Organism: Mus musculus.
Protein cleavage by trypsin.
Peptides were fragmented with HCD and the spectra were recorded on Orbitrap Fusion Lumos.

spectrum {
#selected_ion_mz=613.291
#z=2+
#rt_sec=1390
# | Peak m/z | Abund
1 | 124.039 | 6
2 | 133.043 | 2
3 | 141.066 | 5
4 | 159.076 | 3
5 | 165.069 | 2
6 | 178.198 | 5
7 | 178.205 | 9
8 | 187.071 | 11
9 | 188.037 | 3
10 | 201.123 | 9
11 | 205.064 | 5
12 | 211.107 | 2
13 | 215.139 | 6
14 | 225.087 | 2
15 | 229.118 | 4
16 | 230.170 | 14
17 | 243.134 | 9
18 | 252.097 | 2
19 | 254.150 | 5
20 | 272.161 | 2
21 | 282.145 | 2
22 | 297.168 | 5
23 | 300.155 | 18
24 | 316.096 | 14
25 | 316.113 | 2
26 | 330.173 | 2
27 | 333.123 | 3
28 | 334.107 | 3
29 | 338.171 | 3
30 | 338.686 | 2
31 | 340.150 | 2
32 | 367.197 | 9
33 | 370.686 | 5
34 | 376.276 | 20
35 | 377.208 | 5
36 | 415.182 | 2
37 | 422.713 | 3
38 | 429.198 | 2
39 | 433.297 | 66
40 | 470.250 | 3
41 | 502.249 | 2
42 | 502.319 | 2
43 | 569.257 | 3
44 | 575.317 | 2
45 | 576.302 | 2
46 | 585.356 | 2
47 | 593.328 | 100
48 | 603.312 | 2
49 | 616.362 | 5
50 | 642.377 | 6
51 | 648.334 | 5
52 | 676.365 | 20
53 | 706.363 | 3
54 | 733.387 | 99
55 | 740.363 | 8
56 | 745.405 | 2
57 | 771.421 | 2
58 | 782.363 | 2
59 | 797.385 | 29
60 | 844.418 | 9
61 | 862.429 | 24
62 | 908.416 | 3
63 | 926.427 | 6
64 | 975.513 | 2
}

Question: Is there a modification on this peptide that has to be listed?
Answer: Yep: oxidation on M6, carbamidomethylation on C7 and a TMT 6/10/11-plex tag on K9.

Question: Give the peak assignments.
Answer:
ion	m/z
y1 +K[TMT6plex]	376.276
y2 +G	433.297
y3 +C[Carbamidomethyl]	593.328
y4 +M[Oxidation]	740.363
y4 2+	370.686
y5 +G	797.385
y6 +E	926.427
b2 +AD	187.071
b3 +L	300.155
b4 +E	429.198
y3-H2O	575.317
y3-NH3	576.302
y4-CH4SO	676.365
y4-CH4SO 2+	338.686
y5-CH4SO	733.387
y6-CH4SO	862.429
y6-H2O	908.416
y7-CH4SO	975.513
y8-NH3 2+	569.257
b3-H2O	282.145
a2	159.076
a3	272.161
DL-CO internal	201.123
GM[Oxidation] internal	205.064
LE-CO internal	215.139
DL internal	229.118
LE internal	243.134
EGM[Oxidation]-H2O internal	316.096
EGM[Oxidation] internal	334.107
DLEG internal	415.182
C(cam) immonium	133.043
cleaved tag	230.170

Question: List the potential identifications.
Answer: ADLEGM[Oxidation]C[Carbamidomethyl]GK[TMT6plex]
Probability correct: 0.99